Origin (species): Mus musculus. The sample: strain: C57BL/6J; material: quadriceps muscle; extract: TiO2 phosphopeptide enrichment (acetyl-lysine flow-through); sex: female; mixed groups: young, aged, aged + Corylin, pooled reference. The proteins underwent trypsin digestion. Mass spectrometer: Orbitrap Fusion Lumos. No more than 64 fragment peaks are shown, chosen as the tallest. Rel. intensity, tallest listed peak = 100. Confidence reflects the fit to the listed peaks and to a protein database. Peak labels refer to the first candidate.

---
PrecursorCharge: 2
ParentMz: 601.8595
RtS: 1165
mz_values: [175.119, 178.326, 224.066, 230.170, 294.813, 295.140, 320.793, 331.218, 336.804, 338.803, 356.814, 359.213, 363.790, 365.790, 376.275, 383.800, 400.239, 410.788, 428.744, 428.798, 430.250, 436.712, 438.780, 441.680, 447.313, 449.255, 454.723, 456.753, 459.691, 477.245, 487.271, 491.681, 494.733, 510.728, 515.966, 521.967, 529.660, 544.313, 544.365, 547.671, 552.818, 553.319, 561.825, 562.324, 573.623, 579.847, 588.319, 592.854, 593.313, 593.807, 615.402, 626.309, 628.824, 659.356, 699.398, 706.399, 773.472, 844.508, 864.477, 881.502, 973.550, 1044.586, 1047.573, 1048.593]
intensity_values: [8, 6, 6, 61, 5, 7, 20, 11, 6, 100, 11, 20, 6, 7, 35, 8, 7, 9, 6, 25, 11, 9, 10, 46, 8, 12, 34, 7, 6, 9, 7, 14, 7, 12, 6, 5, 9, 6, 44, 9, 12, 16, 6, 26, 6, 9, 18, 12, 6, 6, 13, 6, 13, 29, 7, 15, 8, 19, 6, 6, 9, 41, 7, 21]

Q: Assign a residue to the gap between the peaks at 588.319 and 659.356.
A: The gap equals 71.037 and corresponds to alanine (A), which has a residue mass of 71.037.

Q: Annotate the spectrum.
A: 376.275 is y1, 447.313 is y2, 544.365 is y3, 615.402 is y4, 773.472 is y6, 844.508 is y7, 359.213 is b1, 430.250 is b2, 487.271 is b3, 588.319 is b4, 659.356 is b5, 331.218 is a1, 592.854 is p-H2O++, 230.170 is cleaved tag

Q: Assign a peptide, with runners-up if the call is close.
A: (+229.16)-EAGTAPAK(+229.16) (high)